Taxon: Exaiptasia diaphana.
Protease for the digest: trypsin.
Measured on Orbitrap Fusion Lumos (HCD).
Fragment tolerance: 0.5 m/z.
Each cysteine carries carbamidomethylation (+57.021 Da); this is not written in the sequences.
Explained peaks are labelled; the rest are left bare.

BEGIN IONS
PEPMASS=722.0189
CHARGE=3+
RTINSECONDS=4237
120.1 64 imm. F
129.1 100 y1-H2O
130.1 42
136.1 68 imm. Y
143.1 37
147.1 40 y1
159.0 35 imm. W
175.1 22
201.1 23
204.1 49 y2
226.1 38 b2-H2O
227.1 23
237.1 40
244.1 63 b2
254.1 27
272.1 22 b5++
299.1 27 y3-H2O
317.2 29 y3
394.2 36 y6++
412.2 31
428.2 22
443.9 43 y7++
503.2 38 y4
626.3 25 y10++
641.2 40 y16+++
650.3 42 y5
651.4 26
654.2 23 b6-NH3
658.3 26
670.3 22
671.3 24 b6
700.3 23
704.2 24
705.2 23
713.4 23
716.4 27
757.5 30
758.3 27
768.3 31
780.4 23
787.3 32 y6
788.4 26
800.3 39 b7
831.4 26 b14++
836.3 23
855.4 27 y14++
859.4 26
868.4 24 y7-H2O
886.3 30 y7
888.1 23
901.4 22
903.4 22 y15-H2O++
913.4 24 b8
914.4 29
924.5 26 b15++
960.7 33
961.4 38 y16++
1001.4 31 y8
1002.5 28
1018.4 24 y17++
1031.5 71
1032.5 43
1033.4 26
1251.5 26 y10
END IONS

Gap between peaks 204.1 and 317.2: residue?
The distance between the peaks is 113.1, which fits the residue mass of leucine or isoleucine (L/I), 113.1.

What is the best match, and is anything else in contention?
KDPNSEELSYDVHFWIGK, probability 0.99

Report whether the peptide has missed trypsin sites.
Cleavage was missed after K1, for a total of 1.

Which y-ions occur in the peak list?
y1, y2, y3, y4, y5, y6, y7, y8, y10, y14, y16 and y17.

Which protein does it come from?
Gelsolin-like domain-containing protein (A0A913XQD5), residues 106 to 123; it is shared, with other genes numbering 1.